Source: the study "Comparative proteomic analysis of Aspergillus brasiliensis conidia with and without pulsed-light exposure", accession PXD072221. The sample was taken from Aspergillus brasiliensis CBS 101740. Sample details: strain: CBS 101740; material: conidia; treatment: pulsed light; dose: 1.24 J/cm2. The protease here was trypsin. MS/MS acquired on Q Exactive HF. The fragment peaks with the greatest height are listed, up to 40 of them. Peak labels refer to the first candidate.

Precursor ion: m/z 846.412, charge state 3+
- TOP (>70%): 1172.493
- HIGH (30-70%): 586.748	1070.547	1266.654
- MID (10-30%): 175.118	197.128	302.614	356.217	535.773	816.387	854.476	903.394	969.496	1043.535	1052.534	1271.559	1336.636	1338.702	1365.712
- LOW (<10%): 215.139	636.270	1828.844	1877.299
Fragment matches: y1+ at 175.118, int PV at 197.128, b9++ at 535.773, y10++ at 586.748, b7+ at 854.476, y7+ at 903.394, b8+ at 969.496, b9-H2O+ at 1052.534, b9+ at 1070.547, y10+ at 1172.493, b11+ at 1266.654, y11+ at 1271.559, b12+ at 1365.712
Top candidate: RVLEQLDDTPVVPGDSPHEYDR [90%]
Modified residues: none; Formula: C109H169N31O39; Share of listed intensity explained: 72%; Precursor neutral mass: 2536.214 Da; Order not shown by the fragments: R1-D7, P10-V11, P13-D15, S16-D21